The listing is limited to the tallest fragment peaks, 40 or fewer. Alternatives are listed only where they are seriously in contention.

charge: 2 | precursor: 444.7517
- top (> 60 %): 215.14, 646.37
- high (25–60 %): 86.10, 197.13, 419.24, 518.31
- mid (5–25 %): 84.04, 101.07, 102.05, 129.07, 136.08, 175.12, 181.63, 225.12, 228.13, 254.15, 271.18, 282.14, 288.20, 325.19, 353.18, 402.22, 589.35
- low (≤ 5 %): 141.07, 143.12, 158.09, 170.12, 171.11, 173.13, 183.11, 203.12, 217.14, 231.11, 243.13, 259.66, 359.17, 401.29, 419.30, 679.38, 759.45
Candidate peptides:
- ELGAVMLR [99%]
PTMs: none | Molecular formula: C38H69N11O11S | Precursor mass error: -1.2 ppm | Intensity explained: 84% | Backbone bonds with an ion: 7 of 7 | Neutral mass: 887.489 Da | Cleavage: one end was not made by the enzyme
Assigned peaks:
84.04 imm. E-H2O
86.10 imm. L/I
101.07 internal GA-CO
102.05 a1
129.07 internal GA
143.12 internal LG-CO
158.09 y1-NH3
171.11 internal LG
175.12 y1
203.12 internal VM-CO
215.14 a2
225.12 b2-H2O
228.13 internal GAV
231.11 internal VM
243.13 b2
259.66 y4++
271.18 y2-NH3
282.14 b3-H2O
288.20 y2
353.18 b4-H2O
359.17 internal GAVM
402.22 y3-NH3
419.24 y3
518.31 y4
589.35 y5
646.37 y6
759.45 y7

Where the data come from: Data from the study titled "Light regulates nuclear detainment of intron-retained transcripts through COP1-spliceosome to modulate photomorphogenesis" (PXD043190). Species: Arabidopsis thaliana. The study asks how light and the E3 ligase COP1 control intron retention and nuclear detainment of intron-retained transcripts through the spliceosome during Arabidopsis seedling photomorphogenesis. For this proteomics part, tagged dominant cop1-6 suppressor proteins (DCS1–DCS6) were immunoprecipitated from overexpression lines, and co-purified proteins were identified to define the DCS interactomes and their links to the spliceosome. Conditions of this sample: genotype: DCS2 overexpression (YFP tag); treatment: immunoprecipitation bait DCS2 (YFP tag). Proteolysis was carried out with trypsin. Instrument = Orbitrap Fusion; fragmentation = HCD.